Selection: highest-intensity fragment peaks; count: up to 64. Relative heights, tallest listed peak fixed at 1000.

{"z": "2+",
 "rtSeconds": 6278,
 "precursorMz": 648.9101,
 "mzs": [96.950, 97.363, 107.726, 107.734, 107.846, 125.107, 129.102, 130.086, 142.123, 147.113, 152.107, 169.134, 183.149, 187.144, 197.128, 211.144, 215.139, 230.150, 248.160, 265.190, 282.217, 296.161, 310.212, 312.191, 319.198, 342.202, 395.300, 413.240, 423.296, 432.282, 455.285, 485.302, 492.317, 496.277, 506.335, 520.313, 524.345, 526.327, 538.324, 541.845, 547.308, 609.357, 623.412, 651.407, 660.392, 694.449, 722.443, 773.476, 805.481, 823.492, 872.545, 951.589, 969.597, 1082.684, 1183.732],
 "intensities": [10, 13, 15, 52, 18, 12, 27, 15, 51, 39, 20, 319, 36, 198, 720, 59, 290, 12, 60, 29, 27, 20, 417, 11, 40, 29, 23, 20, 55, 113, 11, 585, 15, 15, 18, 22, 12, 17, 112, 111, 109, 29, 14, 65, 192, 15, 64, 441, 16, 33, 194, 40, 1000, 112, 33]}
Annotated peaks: y1 +K at 147.11; y2 +T at 248.16; y3 +A at 319.20; y4 +L at 432.28; y5 +D at 547.31; y6 +L at 660.39; y7 +L at 773.48; y8 +V at 872.55; y9 +P at 969.60; y9 2+ at 485.30; y10 +L at 1082.68; y10 2+ at 541.85; y11 +T at 1183.73; b2 +LT at 215.14; b5 +LPV at 524.35; y1-H2O at 129.10; y1-NH3 at 130.09; y2-H2O at 230.15; y9-H2O at 951.59; b2-H2O at 197.13; b3-H2O at 310.21; b5-H2O at 506.34; a2 at 187.14; internal LP-CO at 183.15; internal LP at 211.14; internal TLP at 312.19; internal LLD at 342.20; internal LDLA at 413.24; internal LPVL at 423.30; internal LLDL at 455.29; internal PVLLD at 538.32; internal PVLLDL at 651.41
What it could be:
1. LTLPVLLDLATK - 0.99
Mods: none; Formula: C61H109N13O17; Error: -0.6 ppm; Matched intensity: 86%; Bond coverage: 11 of 11; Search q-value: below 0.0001; Protein match: L-lactate dehydrogenase (Cytochrome) (Pden_4075, A1B9E7); Residues: 179-190; Organism: Paracoccus denitrificans

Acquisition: The sample is from Paracoccus denitrificans SD1. The sample: material: cells. Proteins were proteolysed with trypsin. MS/MS on Orbitrap Exploris 480, fragmentation by HCD.